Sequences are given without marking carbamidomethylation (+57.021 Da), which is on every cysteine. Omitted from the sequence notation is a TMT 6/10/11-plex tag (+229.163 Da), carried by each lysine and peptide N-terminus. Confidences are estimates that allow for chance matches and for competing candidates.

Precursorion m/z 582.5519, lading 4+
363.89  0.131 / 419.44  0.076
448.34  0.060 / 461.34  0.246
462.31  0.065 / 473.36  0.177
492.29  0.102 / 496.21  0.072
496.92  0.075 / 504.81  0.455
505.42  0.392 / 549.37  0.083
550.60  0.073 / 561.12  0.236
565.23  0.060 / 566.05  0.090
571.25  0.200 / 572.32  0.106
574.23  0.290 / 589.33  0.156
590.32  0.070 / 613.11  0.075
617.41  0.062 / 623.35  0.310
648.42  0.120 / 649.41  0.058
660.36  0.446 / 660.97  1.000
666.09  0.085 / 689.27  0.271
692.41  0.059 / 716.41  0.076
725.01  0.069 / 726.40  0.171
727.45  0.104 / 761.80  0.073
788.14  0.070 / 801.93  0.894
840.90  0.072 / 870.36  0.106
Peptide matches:
#1 FDGVPQR(+28.03)FDGPQHQQASR (medium, 80%)
Identified fragments: 363.89 (y6++) | 461.34 (y4+) | 462.31 (y4+ isotope) | 492.29 (b2+) | 504.81 (y9++) | 549.37 (b3+) | 571.25 (y5-H2O+) | 589.33 (y5+) | 590.32 (y5+ isotope) | 623.35 (b14+++) | 648.42 (b4+) | 649.41 (b4+ isotope) | 660.36 (b9++) | 726.40 (y6+) | 870.36 (b13++)

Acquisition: Sample organism: Homo sapiens. Experimental condition: run type: fraction series; strain: Jurkat; material: cells; health: T-cell acute lymphoblastic leukemia cell line; time: 4 hours; tmt channels: vehicle (DMSO) x3, ALV1 1 µM, ALV2 1 µM; fraction: 24. enzyme=trypsin. How were the spectra acquired? On Orbitrap Fusion Lumos, using CID. The fragment scans are low resolution (about ±0.5 m/z).